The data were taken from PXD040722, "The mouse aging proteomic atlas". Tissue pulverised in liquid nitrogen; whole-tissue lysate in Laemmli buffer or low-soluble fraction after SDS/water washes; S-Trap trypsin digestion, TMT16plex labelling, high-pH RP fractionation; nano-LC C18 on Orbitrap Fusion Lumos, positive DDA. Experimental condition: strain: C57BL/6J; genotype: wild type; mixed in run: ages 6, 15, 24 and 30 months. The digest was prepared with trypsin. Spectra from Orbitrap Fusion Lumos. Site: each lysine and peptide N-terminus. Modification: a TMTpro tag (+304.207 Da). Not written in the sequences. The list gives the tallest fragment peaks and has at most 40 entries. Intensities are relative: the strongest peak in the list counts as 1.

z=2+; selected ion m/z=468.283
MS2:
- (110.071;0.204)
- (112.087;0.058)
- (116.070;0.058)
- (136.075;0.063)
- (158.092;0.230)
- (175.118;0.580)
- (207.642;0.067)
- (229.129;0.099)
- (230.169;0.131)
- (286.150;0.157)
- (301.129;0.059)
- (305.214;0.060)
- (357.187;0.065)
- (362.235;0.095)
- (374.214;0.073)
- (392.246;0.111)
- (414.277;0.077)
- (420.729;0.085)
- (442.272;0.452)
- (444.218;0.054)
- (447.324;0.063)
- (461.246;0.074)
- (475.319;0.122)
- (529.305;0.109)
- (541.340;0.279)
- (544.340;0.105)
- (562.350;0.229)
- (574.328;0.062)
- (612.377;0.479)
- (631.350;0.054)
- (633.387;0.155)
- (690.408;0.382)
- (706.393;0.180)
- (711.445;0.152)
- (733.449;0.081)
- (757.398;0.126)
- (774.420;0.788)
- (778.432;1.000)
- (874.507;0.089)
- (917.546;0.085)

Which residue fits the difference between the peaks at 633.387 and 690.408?
Measured gap 57.021 versus residue mass 57.021: a match to glycine (G).

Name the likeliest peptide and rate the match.
GLSAGAR (firm, 99%)

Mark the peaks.
175.118 -> y1, 374.214 -> y4, 461.246 -> y5, 574.328 -> y6, 362.235 -> b1, 475.319 -> b2, 562.350 -> b3, 633.387 -> b4, 690.408 -> b5, 158.092 -> y1-NH3, 229.129 -> y2-NH3, 286.150 -> y3-NH3, 357.187 -> y4-NH3, 444.218 -> y5-NH3, 544.340 -> b3-H2O, 447.324 -> a2, 112.087 -> imm R-NH3, 305.214 -> tag ion

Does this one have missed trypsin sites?
No site was missed.

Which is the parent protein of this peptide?
Mitochondrial potassium channel ATP-binding subunit (Abcb8, Q9CXJ4), residues 420 to 426.

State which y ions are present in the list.
y1, y4, y5 and y6.

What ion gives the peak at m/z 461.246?
m/z 461.246 represents y5, namely the last 5 residues (SAGAR), charge 1+.